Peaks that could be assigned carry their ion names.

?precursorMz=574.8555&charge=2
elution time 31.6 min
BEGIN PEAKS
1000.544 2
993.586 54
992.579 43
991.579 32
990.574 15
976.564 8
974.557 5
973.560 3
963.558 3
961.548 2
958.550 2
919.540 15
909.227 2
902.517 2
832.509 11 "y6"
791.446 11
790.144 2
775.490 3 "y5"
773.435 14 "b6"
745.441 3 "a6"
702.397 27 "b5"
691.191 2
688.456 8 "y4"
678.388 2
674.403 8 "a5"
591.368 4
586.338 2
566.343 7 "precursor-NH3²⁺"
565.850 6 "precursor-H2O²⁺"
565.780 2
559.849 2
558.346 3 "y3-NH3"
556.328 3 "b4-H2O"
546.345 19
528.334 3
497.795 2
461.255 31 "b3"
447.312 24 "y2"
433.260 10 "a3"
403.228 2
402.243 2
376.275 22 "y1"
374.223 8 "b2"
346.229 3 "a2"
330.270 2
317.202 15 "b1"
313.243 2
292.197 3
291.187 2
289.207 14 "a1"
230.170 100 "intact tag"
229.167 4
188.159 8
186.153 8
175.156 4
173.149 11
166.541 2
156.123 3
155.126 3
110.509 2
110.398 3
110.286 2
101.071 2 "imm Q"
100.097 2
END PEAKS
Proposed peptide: (+229.16)-SGSIQAK(+229.16)
Certainty: 0.90
PTMs: a TMT 6/10/11-plex tag on the N-terminus and a TMT 6/10/11-plex tag on K7; Formula: C44[13C]8H91N11[15N]2O15; Calculated mass: 1147.6967 Da; Mass error: -0.2 ppm; Protein match: Nexilin (NEXN, G1U3F3); Location: 460-466; Protein's organism: Oryctolagus cuniculus; Residues whose order the peaks leave open: I4-Q5

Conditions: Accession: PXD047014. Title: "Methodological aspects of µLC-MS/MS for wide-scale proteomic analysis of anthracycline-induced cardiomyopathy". The origin of the sample is Oryctolagus cuniculus. Experimental condition: strain: New Zealand White; material: left ventricular myocardium; tmt channels: daunorubicin-treated and saline control, 3 animals each. The protein sample was treated with trypsin for digestion. For these measurements the instrument was Q Exactive and fragmentation was done by HCD.